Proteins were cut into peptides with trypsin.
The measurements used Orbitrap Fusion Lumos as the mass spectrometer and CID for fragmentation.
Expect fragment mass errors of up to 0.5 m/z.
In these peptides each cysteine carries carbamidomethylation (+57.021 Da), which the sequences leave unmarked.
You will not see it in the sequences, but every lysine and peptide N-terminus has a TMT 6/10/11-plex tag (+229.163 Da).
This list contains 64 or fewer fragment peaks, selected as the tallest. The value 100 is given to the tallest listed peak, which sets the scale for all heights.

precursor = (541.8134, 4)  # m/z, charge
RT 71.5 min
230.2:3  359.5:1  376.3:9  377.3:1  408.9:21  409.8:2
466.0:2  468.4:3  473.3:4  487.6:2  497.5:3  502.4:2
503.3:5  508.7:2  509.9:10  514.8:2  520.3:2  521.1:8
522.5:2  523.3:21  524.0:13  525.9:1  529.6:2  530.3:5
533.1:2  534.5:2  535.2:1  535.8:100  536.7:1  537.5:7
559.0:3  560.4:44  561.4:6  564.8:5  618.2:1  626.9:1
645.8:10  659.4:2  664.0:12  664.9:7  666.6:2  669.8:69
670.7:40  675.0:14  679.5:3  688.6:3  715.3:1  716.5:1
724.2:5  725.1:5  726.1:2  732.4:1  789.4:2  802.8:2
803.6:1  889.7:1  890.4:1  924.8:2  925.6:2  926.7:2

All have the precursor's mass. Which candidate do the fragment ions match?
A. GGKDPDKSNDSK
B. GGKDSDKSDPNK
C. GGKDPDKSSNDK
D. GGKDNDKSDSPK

Choose D, GGKDNDKSDSPK.

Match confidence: 0.99
Annotation:
376.3 → y1
377.3 → y1 isotope
408.9 → b4^2+
473.3 → y2
523.3 → b6^2+
535.8 → b9^3+
560.4 → y3 or y6^2+
675.0 → y8^2+